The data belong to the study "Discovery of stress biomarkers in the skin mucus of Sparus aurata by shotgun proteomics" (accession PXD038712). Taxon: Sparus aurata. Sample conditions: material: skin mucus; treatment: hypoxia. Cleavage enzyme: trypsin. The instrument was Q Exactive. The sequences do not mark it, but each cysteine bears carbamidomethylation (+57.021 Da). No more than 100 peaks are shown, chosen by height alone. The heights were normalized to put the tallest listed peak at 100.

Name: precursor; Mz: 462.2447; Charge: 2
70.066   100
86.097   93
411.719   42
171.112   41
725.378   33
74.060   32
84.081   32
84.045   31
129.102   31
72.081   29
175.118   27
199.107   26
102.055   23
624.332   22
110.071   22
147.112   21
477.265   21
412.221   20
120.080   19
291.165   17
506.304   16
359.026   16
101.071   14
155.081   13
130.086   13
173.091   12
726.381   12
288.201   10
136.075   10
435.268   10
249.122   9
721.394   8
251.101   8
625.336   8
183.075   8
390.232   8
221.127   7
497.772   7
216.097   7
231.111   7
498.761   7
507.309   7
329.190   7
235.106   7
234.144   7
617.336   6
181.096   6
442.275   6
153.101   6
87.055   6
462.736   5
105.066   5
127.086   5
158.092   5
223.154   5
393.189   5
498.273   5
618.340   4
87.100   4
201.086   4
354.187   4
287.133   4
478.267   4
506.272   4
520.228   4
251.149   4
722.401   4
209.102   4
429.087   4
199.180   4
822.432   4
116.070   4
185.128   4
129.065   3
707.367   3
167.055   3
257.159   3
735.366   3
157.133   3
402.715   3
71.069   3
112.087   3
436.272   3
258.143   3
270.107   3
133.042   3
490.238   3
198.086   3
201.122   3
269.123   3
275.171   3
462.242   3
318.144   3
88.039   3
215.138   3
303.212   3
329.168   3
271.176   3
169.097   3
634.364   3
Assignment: TPTFSVGSK (0.99)
Modified residues: none
Formula: C41H66N10O14
Monoisotopic mass: 922.4760 Da
Error: -1.2 ppm
Matched intensity: 52%
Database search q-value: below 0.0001
Protein match: AHNAK nucleoprotein (AHNAK, A0A671VWS5)
Position in protein: 6135-6143
Organism: Sparus aurata
Precursor neutral mass: 922.475 Da
Residues whose order the peaks leave open: none
What each peak is: 147.112 [y(1)] | 234.144 [y(2)] | 291.165 [y(3)] | 390.232 [y(4)] | 477.265 [y(5)] | 624.332 [y(6)] | 725.378 [y(7)] | 822.432 [y(8)] | 411.719 [y(8)²⁺] | 199.107 [b(2)] | 129.102 [y(1)-H2O] | 130.086 [y(1)-NH3] | 707.367 [y(7)-H2O] | 354.187 [y(7)-H2O²⁺] | 402.715 [y(8)-H2O²⁺] | 181.096 [b(2)-H2O] | 74.060 [a(1)] | 171.112 [a(2)] | 462.242 [precursor²⁺] | 221.127 [TF-CO internal] | 231.111 [TF-H2O internal] | 235.106 [FS internal] | 249.122 [TF internal] | 70.066 [Imm-P] | 72.081 [Imm-V] | 84.081 [Imm-K-NH3] | 120.080 [Imm-F] | 71.069 [Imm-P iso1] | 412.221 [y(8)²⁺ iso1] | 478.267 [y(5) iso1] | 625.336 [y(6) iso1] | 726.381 [y(7) iso1]